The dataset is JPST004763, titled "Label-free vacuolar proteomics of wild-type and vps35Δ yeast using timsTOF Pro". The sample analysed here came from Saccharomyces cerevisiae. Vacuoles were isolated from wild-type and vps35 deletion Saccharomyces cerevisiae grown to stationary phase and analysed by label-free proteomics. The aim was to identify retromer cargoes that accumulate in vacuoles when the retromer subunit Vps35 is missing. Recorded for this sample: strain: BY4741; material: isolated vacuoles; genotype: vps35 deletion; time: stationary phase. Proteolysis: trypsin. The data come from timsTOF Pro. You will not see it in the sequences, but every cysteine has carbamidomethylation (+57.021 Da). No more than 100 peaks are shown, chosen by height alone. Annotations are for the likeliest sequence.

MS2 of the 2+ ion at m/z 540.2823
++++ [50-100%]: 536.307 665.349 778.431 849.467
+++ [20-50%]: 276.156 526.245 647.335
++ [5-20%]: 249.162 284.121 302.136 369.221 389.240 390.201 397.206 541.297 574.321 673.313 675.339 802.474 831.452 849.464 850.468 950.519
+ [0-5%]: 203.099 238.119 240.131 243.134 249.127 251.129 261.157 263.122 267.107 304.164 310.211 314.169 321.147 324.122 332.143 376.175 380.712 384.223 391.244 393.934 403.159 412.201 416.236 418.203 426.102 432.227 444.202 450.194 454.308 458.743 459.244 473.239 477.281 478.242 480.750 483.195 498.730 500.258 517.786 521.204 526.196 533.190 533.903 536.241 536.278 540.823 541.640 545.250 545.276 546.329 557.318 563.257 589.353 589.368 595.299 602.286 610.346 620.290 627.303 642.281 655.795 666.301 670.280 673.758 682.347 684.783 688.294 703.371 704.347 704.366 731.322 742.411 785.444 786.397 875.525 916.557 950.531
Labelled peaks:
  276.16 y2
  389.24 y3
  536.31 y4
  665.35 y5
  778.43 y6
  849.47 y7
  950.52 y8
  302.14 b3
  647.34 y5-18
  380.71 y6-18^2+
  831.45 y7-18
  416.24 y7-18^2+
  284.12 b3-18
  397.21 b4-18
  526.25 b5-18
  673.31 b6-18
  786.40 b7-18
  203.10 a2
  243.13 internal LE
  261.16 internal FL
  314.17 internal ALE
  390.20 internal LEF
  850.47 y7 isotope
Interpretation: ETALEFLEK
Posterior probability: 0.99
Formula: C49H78N10O17
Calculated monoisotopic mass: 1078.5546 Da
Precursor error: -4.3 ppm
Intensity explained: 66%
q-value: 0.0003
Source protein: Structural maintenance of chromosomes protein 4 (SMC4, Q12267)
Residues: 376-384
Neutral mass: 1078.550 Da
Order not fixed by the main ion series: E8-K9